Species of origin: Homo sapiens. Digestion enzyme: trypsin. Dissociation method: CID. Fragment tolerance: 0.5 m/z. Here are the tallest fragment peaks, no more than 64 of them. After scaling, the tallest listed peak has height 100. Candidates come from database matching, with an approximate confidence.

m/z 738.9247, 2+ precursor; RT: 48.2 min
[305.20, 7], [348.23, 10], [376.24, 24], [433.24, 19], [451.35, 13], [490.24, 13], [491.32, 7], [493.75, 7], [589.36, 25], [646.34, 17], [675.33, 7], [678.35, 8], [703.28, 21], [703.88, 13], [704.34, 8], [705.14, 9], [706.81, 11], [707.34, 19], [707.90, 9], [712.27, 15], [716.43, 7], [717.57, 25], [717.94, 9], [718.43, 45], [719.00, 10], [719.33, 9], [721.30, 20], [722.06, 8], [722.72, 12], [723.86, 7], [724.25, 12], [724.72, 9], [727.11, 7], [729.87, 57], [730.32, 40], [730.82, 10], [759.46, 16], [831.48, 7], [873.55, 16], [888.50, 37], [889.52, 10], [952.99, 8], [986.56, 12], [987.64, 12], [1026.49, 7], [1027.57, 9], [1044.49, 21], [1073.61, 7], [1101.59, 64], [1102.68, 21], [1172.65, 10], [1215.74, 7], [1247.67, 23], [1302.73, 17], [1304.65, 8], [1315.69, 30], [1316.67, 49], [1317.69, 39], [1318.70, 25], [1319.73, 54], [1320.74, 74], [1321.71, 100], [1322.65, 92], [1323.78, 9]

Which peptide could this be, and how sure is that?
(tmtpro)-AGGVGLNLSAASR
Confidence in the match: secure

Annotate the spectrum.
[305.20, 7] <?>, [348.23, 10] <a1>, [376.24, 24] <b1>, [433.24, 19] <b2>, [451.35, 13] <?>, [490.24, 13] <b3>, [491.32, 7] <?>, [493.75, 7] <?>, [589.36, 25] <b4>, [646.34, 17] <b5>, [675.33, 7] <?>, [678.35, 8] <?>, [703.28, 21] <?>, [703.88, 13] <?>, [704.34, 8] <?>, [705.14, 9] <?>, [706.81, 11] <?>, [707.34, 19] <?>, [707.90, 9] <?>, [712.27, 15] <?>, [716.43, 7] <?>, [717.57, 25] <?>, [717.94, 9] <?>, [718.43, 45] <y7>, [719.00, 10] <?>, [719.33, 9] <?>, [721.30, 20] <?>, [722.06, 8] <?>, [722.72, 12] <?>, [723.86, 7] <?>, [724.25, 12] <?>, [724.72, 9] <?>, [727.11, 7] <?>, [729.87, 57] <prec-H2O++>, [730.32, 40] <?>, [730.82, 10] <?>, [759.46, 16] <b6>, [831.48, 7] <y8>, [873.55, 16] <b7>, [888.50, 37] <y9>, [889.52, 10] <y9 M+1>, [952.99, 8] <?>, [986.56, 12] <b8>, [987.64, 12] <y10>, [1026.49, 7] <y11-H2O>, [1027.57, 9] <y11-NH3>, [1044.49, 21] <y11>, [1073.61, 7] <b9>, [1101.59, 64] <y12>, [1102.68, 21] <y12 M+1>, [1172.65, 10] <?>, [1215.74, 7] <b11>, [1247.67, 23] <?>, [1302.73, 17] <b12>, [1304.65, 8] <?>, [1315.69, 30] <?>, [1316.67, 49] <?>, [1317.69, 39] <?>, [1318.70, 25] <?>, [1319.73, 54] <?>, [1320.74, 74] <?>, [1321.71, 100] <?>, [1322.65, 92] <?>, [1323.78, 9] <?>

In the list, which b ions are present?
b1, b2, b3, b4, b5, b6, b7, b8, b9, b11 and b12.

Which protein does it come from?
Helicase-like transcription factor (HLTF, Q14527), residues 914 to 926.